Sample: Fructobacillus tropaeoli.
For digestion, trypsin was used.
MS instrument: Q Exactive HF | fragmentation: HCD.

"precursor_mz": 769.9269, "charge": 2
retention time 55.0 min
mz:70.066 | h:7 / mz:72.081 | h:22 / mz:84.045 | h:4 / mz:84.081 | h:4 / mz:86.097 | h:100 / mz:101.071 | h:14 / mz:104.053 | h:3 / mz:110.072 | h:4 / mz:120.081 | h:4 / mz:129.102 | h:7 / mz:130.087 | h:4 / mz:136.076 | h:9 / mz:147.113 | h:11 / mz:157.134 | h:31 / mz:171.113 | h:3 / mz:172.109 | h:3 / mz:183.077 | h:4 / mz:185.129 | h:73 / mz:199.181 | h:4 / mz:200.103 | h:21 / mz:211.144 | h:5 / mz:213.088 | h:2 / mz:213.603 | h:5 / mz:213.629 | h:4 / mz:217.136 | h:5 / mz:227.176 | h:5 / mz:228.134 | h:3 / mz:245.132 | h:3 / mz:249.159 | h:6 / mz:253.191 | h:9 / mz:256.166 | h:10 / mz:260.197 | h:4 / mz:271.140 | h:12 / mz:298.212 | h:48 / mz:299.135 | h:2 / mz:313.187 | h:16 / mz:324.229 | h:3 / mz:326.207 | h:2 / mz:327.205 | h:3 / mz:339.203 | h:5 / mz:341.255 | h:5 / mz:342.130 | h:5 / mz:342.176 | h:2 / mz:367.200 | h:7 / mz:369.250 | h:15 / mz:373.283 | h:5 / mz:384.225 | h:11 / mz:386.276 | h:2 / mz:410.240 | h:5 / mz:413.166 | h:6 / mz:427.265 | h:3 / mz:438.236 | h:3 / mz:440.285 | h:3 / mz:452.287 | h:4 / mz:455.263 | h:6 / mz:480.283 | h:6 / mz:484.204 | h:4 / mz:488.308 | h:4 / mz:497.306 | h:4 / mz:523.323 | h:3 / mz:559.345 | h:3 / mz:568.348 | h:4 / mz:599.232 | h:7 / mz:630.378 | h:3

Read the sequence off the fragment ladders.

Converting the precursor at m/z 769.9269 (2+) to neutral mass gives 1537.839 Da.

y series | from C-terminus | start H2O + H+ (19.018):
y1 147.113: +128.095 = K
y2 260.197: +113.084 = L/I
y3 373.283: +113.086 = L/I
y4 488.308: +115.025 = D
y5 559.345: +71.037 = A
y6 630.378: +71.033 = A
From the final y ion to the whole peptide (MH+): 908.47 = a stretch that the mass alone does not identify

b series, reading in from the N-terminus, initial value a proton (1.007):
b2 185.129: +184.122 = a gap consistent with A + L/I
b3 298.212: +113.083 = L/I
b4 369.250: +71.038 = A
b5 497.306: +128.056 = Q
b6 568.348: +71.042 = A

b 568.348 plus y 630.378 differs from the neutral mass plus two protons by 341.13 = a stretch that the mass alone does not identify

Sequence with mass gaps: <gap 184.122>LAQA<gap 341.13>AADLLK. I and L are not distinguished.

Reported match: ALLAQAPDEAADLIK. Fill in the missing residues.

184.122 Da is AL, whose residues add up to 184.121.
341.13 Da is PDE, whose residues add up to 341.122.
Calculated mass 1537.835 Da; observed 1537.839 Da.

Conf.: 99%
Identified fragments: y1 147.11, y2 260.20, y3 373.28, y4 488.31, y5 559.35, y6 630.38, b2 185.13, b3 298.21, b4 369.25, b5 497.31, b6 568.35, y1-H2O 129.10, y1-NH3 130.09, b5-NH3 480.28, a2 157.13, a4 341.26, AQ-CO internal 172.11, LL-CO internal 199.18, AQ internal 200.10, PD internal 213.09, LL internal 227.18, AQA internal 271.14, LAQ internal 313.19, PDE internal 342.13, LAQA internal 384.23, APDE internal 413.17, PDEAA internal 484.20, PDEAAD internal 599.23, immonium P 70.07, immonium E-H2O 84.05, immonium K-NH3 84.08, immonium L/I 86.10, immonium Q 101.07